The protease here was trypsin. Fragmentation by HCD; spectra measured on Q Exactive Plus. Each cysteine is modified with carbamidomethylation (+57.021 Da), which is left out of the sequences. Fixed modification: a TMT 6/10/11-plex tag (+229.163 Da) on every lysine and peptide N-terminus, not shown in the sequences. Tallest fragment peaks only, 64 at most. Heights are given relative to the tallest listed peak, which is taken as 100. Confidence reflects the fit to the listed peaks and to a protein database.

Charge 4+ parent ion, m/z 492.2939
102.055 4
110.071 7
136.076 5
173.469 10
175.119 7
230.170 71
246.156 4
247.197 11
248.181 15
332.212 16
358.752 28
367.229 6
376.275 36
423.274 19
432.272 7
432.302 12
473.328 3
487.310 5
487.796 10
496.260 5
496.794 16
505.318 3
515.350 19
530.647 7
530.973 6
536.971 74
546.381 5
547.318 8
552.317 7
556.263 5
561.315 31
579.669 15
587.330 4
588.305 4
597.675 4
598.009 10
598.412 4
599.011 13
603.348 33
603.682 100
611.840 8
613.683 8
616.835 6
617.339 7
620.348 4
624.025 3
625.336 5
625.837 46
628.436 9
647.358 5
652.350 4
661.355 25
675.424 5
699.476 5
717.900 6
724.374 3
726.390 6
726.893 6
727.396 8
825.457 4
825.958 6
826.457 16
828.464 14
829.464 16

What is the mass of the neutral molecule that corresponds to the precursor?
1965.146 Da = 4 × (m/z − 1.00728).

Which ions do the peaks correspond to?
E immonium = 102.055, intact tag = 230.170, y4++ = 358.752, y1 = 376.275, y5++ = 423.274, b3++ = 432.272, y6++ = 487.796, b4++ = 496.794, y2-NH3 = 515.350, y9+++ = 530.647, b9+++ = 530.973, y7++ = 552.317, b5++ = 561.315, y8++ = 616.835, y8++ 13C = 617.339, b6++ = 625.837, y3-NH3 = 628.436, b7-H2O++ = 652.350, b7++ = 661.355, y4-NH3 = 699.476, b8++ = 717.900

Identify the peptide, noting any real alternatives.
FKEEEEALRK (prob. 99%)

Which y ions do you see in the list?
y1, y4, y5, y6, y7, y8 and y9.

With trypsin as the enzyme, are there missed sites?
2 altogether: after K2 and R9.

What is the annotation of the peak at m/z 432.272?
The peak at m/z 432.272 comes from b3++, that is, the first 3 residues (FKE), charge 2+.